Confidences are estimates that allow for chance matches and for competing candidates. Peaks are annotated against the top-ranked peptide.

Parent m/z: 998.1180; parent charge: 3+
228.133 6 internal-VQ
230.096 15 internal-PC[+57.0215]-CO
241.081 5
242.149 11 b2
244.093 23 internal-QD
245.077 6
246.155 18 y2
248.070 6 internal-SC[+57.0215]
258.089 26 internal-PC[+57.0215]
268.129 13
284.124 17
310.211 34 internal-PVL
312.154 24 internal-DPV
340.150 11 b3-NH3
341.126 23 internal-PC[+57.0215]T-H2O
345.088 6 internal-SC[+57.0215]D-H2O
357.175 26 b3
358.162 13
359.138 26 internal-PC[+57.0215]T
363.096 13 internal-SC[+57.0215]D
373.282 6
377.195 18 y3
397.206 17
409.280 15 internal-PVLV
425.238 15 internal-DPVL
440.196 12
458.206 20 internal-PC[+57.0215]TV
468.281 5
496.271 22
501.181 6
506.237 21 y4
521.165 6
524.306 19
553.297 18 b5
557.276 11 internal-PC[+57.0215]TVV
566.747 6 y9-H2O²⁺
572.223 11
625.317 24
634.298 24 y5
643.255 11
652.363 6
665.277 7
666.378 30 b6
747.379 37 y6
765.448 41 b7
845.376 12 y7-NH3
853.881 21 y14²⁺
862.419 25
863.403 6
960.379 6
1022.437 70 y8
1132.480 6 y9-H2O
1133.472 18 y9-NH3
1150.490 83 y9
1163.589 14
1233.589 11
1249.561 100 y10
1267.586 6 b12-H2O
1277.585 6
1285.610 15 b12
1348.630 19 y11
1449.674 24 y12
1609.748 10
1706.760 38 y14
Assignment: LQDPVLVSC[+57.0215]DSAPC[+57.0215]TVVQC[+57.0215]DLQEMAR selected as M+1
Assignment confidence: high, 90%
Other possibilities: none
Mods: carbamidomethylation on C9, carbamidomethylation on C14 and carbamidomethylation on C19
Elemental formula: C122H203N35O44S4
Explained intensity: 77%
Backbone bonds with an ion: 16 of 25
Protein: Integrin alpha-IIb (ITGA2B, P08514)
Position in protein: 903-928
Species: Homo sapiens
Precursor neutral mass: 2991.332 Da (M+1 peak)
Stretches of unproven order: L1-Q2, P4-V5, S8-A12, P13-C14, C19-D20, A25-R26

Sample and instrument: Sampled organism(s): Homo sapiens. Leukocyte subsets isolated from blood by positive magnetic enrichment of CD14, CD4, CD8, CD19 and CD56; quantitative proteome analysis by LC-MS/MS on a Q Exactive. Sample details: clinical group: rheumatoid arthritis; material: CD56+ NK cells; treatment: tocilizumab; time: 4 months; method: LC-MS/MS Q Exactive. Digestion: trypsin. Note that fragmentation was by HCD.